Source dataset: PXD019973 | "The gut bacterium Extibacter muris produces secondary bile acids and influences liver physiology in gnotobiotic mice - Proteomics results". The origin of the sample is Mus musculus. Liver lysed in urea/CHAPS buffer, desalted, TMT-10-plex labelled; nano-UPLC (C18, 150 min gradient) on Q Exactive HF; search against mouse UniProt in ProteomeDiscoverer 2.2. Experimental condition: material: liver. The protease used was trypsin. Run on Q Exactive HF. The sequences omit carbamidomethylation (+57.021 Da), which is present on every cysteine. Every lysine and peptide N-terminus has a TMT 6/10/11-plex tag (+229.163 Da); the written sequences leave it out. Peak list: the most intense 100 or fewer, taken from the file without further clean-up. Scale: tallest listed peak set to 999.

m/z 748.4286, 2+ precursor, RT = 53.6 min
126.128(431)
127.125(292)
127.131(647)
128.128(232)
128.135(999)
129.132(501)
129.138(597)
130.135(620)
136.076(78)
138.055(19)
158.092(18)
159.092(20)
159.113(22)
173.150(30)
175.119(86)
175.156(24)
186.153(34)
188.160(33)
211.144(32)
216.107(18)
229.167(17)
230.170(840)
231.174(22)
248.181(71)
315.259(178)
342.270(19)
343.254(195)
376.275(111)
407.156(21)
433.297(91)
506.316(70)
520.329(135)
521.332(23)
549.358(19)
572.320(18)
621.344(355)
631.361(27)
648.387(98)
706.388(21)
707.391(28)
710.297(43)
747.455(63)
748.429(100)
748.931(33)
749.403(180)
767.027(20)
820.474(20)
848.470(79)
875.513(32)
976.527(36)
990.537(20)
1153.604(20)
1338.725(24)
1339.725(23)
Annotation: {"128.135": "reporter", "230.170": "intact tag", "127.131": "reporter", "130.135": "reporter", "129.138": "reporter", "129.132": "reporter", "126.128": "reporter", "621.344": "b3", "127.125": "reporter", "128.128": "reporter", "343.254": "b1", "315.259": "a1", "520.329": "y3", "376.275": "y1", "748.429": "precursor++", "648.387": "y4", "433.297": "y2", "848.470": "b5", "136.076": "Imm-Y", "506.316": "b2", "976.527": "b6", "748.931": "precursor++ 13C", "875.513": "y6", "631.361": "y4-NH3", "521.332": "y3 13C", "231.174": "intact tag 13C", "407.156": "YDQ internal", "820.474": "a5", "1153.604": "y8", "990.537": "y7"}
First choice: IYDQVQSGK (0.99)
PTMs: only the fixed ones; Formula: C61[13C]8H112N14[15N]2O20; Theoretical neutral mass: 1494.8448 Da; Mass error: -1.4 ppm; Explained intensity: 89%; Bonds covered: 7 of 8; Neutral mass: 1494.843 Da